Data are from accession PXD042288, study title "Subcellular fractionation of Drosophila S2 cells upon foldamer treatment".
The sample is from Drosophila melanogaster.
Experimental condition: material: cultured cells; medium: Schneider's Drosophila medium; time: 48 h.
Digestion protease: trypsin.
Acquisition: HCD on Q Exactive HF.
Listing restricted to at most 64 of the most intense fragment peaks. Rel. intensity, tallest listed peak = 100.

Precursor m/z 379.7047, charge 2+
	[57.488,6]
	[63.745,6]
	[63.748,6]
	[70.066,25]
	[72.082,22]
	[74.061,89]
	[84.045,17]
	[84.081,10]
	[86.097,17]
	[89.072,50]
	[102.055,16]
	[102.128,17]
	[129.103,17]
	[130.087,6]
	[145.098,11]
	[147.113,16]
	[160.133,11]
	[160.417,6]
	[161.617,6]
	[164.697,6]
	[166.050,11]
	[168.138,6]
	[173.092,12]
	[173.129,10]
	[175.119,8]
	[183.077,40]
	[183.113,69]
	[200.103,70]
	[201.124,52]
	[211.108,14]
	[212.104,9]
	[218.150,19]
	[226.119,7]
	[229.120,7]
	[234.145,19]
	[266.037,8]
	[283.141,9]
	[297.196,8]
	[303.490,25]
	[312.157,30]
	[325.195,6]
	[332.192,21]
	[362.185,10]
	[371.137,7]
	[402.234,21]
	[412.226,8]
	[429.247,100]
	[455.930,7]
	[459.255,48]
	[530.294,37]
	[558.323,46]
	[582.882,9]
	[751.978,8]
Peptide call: EVTPNAK (very high)
PTMs: none
Chemical formula: C32H55N9O12
Calculated mass: 757.3970 Da
Precursor error: -2.9 ppm
Share of listed intensity explained: 45%
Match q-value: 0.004
Source protein: Hsc70-interacting protein 2 (HIP-R, Q86DS1)
Protein positions: 235-241
Species: Drosophila melanogaster
Precursor neutral mass: 757.395 Da
Identified fragments:
- y1, 147.11
- y2, 218.15
- y3, 332.19
- y4, 429.25
- y5, 530.29
- b2, 229.12
- y1-H2O, 129.10
- y1-NH3, 130.09
- b2-H2O, 211.11
- b3-H2O, 312.16
- a1, 102.06
- a2, 201.12
- internal-PNA, 283.14
- Imm-P, 70.07
- Imm-V, 72.08
- Imm-T, 74.06
- Imm-E-H2O, 84.05
- Imm-K-NH3, 84.08